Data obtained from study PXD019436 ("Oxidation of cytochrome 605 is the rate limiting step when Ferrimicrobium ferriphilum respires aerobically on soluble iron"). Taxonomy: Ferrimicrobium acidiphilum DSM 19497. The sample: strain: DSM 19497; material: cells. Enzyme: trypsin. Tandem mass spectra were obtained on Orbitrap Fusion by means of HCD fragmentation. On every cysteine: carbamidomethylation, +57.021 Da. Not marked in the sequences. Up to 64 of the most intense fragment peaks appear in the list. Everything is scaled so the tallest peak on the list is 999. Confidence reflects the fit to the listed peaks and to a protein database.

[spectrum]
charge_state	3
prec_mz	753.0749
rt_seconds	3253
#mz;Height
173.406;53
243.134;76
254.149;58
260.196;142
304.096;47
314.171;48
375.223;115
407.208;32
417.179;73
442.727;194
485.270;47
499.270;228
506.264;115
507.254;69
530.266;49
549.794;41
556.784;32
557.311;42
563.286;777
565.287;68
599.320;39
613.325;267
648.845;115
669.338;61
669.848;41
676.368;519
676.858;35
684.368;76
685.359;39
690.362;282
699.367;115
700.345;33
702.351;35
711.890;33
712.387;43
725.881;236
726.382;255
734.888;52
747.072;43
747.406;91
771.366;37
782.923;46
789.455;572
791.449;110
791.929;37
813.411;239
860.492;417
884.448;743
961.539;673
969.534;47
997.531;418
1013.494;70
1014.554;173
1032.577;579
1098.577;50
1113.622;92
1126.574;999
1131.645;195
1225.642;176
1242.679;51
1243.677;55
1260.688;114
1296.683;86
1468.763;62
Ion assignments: y2+ at 260.20, y3+ at 375.22, y4+ at 506.26, y5+ at 563.29, y6+ at 676.37, y7+ at 789.46, y8+ at 860.49, y9+ at 961.54, y10+ at 1032.58, y11+ at 1131.65, y12+ at 1260.69, b5+ at 613.33, b6+ at 684.37, b7+ at 813.41, b7++ at 407.21, b8+ at 884.45, b8++ at 442.73, b9+ at 997.53, b9++ at 499.27, b10+ at 1126.57, b11+ at 1225.64, b12+ at 1296.68, b12++ at 648.85, b13++ at 699.37, b14+ at 1468.76, b14++ at 734.89, y12-H2O+ at 1242.68, b13-H2O++ at 690.36, b14-H2O++ at 725.88, a9+ at 969.53, a10+ at 1098.58, p-H2O+++ at 747.07, p-NH3+++ at 747.41, internal LE at 243.13, internal GMD at 304.10, internal EAL at 314.17, internal LGMD at 417.18, b14-H2O++ iso1 at 726.38, y12-H2O+ iso1 at 1243.68
Call: LVRDEAEALEVATAILGMDIK (confident)
Explained intensity: 87%
Backbone bonds with an ion: 15 of 20
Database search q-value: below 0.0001
Residues the ladder does not order: L1-E5, I20-K21